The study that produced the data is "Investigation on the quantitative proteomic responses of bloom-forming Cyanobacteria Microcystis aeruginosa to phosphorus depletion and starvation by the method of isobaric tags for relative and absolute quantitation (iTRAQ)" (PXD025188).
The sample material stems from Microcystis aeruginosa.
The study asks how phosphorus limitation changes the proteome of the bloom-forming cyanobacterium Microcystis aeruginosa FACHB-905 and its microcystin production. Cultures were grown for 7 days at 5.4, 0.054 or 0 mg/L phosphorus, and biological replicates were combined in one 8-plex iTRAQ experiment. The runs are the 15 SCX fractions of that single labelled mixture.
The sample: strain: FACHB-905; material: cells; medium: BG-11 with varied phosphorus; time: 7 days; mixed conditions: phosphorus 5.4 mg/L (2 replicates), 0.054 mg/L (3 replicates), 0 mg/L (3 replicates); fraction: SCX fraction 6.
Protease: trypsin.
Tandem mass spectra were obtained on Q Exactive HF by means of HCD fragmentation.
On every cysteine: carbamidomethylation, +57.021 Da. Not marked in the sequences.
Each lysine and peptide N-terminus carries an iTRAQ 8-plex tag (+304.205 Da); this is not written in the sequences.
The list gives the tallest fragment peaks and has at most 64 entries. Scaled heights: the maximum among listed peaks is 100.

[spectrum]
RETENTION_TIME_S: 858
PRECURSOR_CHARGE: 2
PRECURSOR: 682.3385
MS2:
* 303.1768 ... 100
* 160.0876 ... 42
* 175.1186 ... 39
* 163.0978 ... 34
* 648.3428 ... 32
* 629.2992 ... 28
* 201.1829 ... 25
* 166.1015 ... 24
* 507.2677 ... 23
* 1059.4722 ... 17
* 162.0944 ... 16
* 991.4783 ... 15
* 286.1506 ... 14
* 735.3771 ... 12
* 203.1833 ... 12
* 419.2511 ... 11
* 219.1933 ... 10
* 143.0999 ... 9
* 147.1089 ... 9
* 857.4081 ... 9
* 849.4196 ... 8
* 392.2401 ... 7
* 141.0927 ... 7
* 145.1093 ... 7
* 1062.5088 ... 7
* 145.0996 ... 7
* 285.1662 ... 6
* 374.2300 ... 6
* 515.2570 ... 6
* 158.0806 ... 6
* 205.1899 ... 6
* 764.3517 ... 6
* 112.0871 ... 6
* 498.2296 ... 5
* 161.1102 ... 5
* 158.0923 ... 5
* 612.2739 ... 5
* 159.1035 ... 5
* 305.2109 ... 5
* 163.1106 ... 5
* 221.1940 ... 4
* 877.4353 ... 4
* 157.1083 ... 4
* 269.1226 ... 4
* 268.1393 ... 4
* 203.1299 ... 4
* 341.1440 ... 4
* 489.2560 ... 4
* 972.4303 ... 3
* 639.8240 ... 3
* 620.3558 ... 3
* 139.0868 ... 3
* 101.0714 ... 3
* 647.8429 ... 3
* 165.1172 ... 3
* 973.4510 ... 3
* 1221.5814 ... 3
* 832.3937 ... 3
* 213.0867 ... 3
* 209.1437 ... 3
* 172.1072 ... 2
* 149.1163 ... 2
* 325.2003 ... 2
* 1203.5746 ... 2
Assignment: SDIDNPDQR
Posterior probability: 99%
Molecular formula: C48[13C]7H90N17[15N]O22; Monoisotopic mass: 1362.6682 Da; Share of listed intensity explained: 45%; Source protein: ABC-transporter ATP-binding protein (mcnF, B0JJX4); Location: 147-155; Protein's organism: Microcystis aeruginosa; Measured neutral mass: 1362.662 Da; Order not fixed by the main ion series: P6-D7
Explained peaks: 303.1768 [y2+] | 175.1186 [y1+] | 629.2992 [y5+] | 507.2677 [b2+] | 286.1506 [y2-NH3+] | 735.3771 [b4+] | 857.4081 [y7+] | 849.4196 [b5+] | 392.2401 [b1+] | 285.1662 [y2-H2O+] | 515.2570 [y4+] | 112.0871 [immonium R-NH3] | 498.2296 [y4-NH3+] | 158.0923 [y1-NH3+] | 612.2739 [y5-NH3+] | 305.2109 [cleaved tag] | 157.1083 [y1-H2O+] | 341.1440 [int(PDQ)] | 489.2560 [b2-H2O+] | 972.4303 [y8+] | 620.3558 [b3+] | 101.0714 [immonium Q] | 832.3937 [b5-NH3+] | 213.0867 [int(PD)]